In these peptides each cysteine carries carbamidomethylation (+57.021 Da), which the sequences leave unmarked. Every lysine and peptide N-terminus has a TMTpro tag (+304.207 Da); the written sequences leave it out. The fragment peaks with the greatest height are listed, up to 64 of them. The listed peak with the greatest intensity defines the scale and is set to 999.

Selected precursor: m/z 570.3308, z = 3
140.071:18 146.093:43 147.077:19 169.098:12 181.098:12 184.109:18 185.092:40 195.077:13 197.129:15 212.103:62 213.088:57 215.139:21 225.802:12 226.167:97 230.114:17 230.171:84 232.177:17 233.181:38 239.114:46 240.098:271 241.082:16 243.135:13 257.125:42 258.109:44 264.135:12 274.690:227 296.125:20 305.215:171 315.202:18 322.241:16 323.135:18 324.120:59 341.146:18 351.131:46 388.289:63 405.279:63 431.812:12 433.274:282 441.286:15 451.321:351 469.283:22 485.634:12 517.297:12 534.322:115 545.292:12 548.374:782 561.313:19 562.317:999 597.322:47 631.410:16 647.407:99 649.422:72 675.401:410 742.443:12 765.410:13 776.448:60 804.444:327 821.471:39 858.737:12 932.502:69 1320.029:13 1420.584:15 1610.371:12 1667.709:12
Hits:
- QEIEQQTPK: 99%
Molecular formula: C62[13C]14H127N15[15N]4O24
Monoisotopic mass: 1707.9652 Da
Intensity explained: 82%
Bonds covered: 8 of 8
Neutral mass: 1707.971 Da
Identified fragments: y1 (451.32), y1++ (226.17), y2 (548.37), y2++ (274.69), y3 (649.42), b1 (433.27), b2 (562.32), b3 (675.40), b4 (804.44), b5 (932.50), y3-H2O (631.41), b2-NH3 (545.29), a1 (405.28), a2 (534.32), a3 (647.41), a4 (776.45), internal-QT-H2O (212.10), internal-EI-CO (215.14), internal-QT (230.11), internal-EQ-H2O (240.10), internal-EI (243.14), internal-QQ (257.13), internal-EQ (258.11), cleaved tag (305.22)

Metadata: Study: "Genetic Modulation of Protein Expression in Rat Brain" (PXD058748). The sample is from Rattus norvegicus. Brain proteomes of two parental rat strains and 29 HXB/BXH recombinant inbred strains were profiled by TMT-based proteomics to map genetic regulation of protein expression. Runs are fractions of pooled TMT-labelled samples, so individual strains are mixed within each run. The sample: material: whole brain. Enzymatic digestion was performed using trypsin. Instrument used: Orbitrap Fusion. Fragmentation used: HCD.